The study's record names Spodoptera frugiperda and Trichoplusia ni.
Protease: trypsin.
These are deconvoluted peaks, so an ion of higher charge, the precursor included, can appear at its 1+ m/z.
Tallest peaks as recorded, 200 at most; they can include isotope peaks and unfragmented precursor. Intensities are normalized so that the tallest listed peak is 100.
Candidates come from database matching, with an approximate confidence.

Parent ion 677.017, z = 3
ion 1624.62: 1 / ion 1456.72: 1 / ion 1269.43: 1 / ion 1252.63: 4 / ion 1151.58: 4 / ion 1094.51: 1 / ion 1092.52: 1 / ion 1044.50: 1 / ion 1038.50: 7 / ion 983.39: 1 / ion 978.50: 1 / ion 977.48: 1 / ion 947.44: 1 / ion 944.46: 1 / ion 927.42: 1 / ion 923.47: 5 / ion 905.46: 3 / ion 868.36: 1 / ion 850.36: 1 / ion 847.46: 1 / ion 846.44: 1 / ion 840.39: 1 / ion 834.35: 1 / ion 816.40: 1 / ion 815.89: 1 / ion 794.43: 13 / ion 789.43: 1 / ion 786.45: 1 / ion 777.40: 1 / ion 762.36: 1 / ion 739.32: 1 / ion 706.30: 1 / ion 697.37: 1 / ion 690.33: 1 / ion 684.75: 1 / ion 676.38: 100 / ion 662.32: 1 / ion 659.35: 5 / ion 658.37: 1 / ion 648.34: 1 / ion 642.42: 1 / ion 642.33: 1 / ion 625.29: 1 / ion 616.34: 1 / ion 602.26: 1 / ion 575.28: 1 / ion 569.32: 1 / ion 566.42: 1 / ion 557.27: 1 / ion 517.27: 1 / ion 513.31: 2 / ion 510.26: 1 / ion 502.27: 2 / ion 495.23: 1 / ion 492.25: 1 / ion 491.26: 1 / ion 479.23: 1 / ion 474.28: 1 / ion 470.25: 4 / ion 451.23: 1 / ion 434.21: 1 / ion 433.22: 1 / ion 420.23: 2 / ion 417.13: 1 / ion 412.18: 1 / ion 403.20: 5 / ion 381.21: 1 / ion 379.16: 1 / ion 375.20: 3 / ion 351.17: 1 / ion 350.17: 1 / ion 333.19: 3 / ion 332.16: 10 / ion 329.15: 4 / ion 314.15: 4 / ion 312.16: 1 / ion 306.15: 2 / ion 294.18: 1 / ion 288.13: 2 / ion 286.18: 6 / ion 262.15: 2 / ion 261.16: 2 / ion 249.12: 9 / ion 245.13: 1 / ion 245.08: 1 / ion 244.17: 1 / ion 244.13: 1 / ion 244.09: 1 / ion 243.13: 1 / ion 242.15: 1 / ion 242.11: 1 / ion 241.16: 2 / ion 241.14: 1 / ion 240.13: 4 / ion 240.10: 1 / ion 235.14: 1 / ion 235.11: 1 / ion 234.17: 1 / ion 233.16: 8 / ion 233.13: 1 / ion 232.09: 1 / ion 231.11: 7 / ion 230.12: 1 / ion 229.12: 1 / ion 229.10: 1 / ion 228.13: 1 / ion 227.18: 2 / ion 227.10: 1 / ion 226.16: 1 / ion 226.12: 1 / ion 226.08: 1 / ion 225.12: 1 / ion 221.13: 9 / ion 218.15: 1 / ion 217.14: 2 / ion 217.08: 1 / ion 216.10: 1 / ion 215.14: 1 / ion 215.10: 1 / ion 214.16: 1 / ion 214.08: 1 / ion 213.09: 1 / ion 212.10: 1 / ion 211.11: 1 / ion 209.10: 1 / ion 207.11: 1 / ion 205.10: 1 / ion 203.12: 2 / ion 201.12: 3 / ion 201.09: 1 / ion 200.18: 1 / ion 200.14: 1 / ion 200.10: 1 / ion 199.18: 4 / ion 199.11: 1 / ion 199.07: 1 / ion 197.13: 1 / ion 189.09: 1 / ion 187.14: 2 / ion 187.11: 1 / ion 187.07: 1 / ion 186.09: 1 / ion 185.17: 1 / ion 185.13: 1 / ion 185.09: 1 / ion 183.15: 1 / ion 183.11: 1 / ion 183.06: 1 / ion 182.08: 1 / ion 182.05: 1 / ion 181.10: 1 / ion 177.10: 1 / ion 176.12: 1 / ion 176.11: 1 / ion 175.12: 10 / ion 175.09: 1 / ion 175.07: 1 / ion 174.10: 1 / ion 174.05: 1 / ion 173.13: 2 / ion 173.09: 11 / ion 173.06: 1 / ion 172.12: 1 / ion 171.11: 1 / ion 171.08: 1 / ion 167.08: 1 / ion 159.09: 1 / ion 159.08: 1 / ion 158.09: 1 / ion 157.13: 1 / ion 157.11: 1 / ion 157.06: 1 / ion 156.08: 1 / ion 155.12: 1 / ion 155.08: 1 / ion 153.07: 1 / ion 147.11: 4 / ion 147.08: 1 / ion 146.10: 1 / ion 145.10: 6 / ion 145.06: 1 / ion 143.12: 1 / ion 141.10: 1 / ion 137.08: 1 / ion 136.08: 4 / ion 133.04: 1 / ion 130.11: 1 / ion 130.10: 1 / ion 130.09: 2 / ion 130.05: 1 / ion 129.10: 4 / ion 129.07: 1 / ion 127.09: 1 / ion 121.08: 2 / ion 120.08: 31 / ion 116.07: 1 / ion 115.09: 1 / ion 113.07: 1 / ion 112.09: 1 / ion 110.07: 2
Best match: TALLSSGFTLDEPQVHASR
Est. probability: 0.99
Monoisotopic mass: 2028.0276 Da
Matched intensity: 43%
Annotated peaks: Imm-H = 110.07, Imm-R-NH3 = 112.09, Imm-F = 120.08, Imm-F iso1 = 121.08, internal SG = 145.06, a2 = 145.10, a2 iso1 = 146.10, internal SS-CO = 147.08, b2-H2O = 155.08, internal SS-H2O = 157.06, y1-H2O = 157.11, internal AL-CO = 157.13, y1-NH3 = 158.09, internal AS = 159.08, b2 = 173.09, internal LS-CO = 173.13, b2 iso1 = 174.10, internal SS = 175.07, y1 = 175.12, y1 iso1 = 176.12, internal GF-CO = 177.10, internal LS-H2O = 183.11, internal AL = 185.13, internal TL-CO = 187.14, internal TL-H2O = 197.13, internal EP-CO = 199.11, internal LL-CO = 199.18, internal QV-CO = 200.14, internal LL-CO iso1 = 200.18, internal LS = 201.12, internal GF = 205.10, internal HA = 209.10, internal SSG-H2O = 214.08, internal TL = 215.14, internal DE-CO = 217.08, internal FT-CO = 221.13, internal PQ = 226.12, internal EP = 227.10, internal LL = 227.18, internal QV = 228.13, internal LD = 229.12, internal LD iso1 = 230.12, internal FT-H2O = 231.11, internal SSG = 232.09, internal DE = 245.08, internal FT = 249.12, y2 = 262.15, b3 = 286.18, internal GFT-H2O = 288.13, internal GFT = 306.15, y3 = 333.19, internal SSGF = 379.16, y4 = 470.25, y5 = 569.32, y6 = 697.37, y7 = 794.43, y15 2+ = 815.89, y15 2+ iso1 = 816.40, y8-H2O = 905.46, y8 = 923.47, y9 = 1038.50, y10 = 1151.58, y11 = 1252.63, y13 = 1456.72